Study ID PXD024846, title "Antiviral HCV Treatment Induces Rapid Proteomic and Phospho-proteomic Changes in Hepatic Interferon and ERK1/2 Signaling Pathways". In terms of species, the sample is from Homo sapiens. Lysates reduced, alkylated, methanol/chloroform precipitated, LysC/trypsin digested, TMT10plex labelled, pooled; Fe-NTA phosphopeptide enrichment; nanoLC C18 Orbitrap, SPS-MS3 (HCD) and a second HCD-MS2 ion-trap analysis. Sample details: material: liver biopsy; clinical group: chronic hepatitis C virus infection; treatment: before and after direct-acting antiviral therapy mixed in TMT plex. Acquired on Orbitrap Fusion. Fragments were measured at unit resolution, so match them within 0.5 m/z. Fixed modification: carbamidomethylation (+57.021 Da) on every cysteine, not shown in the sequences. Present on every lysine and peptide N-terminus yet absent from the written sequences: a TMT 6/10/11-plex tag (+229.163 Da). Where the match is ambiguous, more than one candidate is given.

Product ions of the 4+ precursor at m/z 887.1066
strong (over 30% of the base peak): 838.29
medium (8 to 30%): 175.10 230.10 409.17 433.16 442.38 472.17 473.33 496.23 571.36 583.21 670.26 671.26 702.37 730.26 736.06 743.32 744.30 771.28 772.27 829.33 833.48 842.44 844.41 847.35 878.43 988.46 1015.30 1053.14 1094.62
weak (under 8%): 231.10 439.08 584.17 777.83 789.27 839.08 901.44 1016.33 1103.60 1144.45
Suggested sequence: ELVGDTGSQEGDHEPS(ph)GS(ph)ETEEDTSSSPHR
Certainty: 35%
Other contenders: ELVGDTGSQEGDHEPSGS(ph)ET(ph)EEDTSSSPHR, 25%; ELVGDTGSQEGDHEPS(ph)GSET(ph)EEDTSSSPHR, 20%; ELVGDTGS(ph)QEGDHEPSGS(ph)ETEEDTSSSPHR, 5%
These differ only in where the modification sits.
Species: Homo sapiens | Observed mass: 3544.397 Da
Annotation under the best match:
y1: 175.10
y3: 409.17
b2: 472.17
y4: 496.23
b3: 571.36
y5: 583.21
y5 13C: 584.17
y6: 670.26
y6 13C: 671.26
b5: 743.32
b5 13C: 744.30
y7: 771.28
y7 13C: 772.27
b13 2+: 777.83
b14 2+: 842.44
b6: 844.41
b7: 901.44
b8: 988.46
y9: 1015.30
y9 13C: 1016.33
y10: 1144.45